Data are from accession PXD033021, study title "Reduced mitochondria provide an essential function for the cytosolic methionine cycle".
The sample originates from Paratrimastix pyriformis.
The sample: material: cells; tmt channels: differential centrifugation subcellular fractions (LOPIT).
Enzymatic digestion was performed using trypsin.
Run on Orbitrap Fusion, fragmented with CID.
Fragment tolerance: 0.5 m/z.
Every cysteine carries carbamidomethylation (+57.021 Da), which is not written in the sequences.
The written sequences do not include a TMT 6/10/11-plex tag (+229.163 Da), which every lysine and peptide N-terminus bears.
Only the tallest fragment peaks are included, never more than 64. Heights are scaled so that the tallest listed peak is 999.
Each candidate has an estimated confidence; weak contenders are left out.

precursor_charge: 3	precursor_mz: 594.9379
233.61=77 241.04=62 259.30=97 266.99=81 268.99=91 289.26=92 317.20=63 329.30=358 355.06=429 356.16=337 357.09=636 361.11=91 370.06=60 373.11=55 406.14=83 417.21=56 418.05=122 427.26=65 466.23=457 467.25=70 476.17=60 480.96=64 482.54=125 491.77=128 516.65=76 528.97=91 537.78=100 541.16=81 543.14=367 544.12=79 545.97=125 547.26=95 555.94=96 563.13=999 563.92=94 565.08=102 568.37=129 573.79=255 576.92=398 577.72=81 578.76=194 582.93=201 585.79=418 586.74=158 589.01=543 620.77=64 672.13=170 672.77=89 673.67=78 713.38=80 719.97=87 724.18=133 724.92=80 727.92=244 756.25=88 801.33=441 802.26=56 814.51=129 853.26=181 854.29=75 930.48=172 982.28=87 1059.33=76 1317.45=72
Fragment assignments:
* 329.30 = y3 +GPR
* 466.23 = y4 +H
* 233.61 = y4++
* 724.18 = y6 +EE
* 853.26 = y7 +E
* 427.26 = y7++
* 982.28 = y8 +E
* 491.77 = y8++
* 620.77 = y10++ +EE
* 317.20 = b1 +S
* 543.14 = b3 +PE
* 672.13 = b4 +E
* 801.33 = b5 +E
* 930.48 = b6 +E
* 1059.33 = b7 +E
* 1317.45 = b9 +EE
* 727.92 = b10++ +H
* 756.25 = b11++ +G
* 547.26 = y9-H2O++
* 724.92 = y12-H2O++
* 585.79 = b8-H2O++
* 289.26 = a1 or y5-H2O++
* 589.01 = parent-H2O+++
* 467.25 = y4 13C
* 544.12 = b3 13C
* 802.26 = b5 13C
* 854.29 = y7 13C
Candidate: SPEEEEEEEHGPR
Probability correct: 0.99
Other candidates: none
Modifications: only the fixed ones
Mass error: +0.7 ppm
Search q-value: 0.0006
Protein's organism: Paratrimastix pyriformis
Precursor neutral mass: 1781.792 Da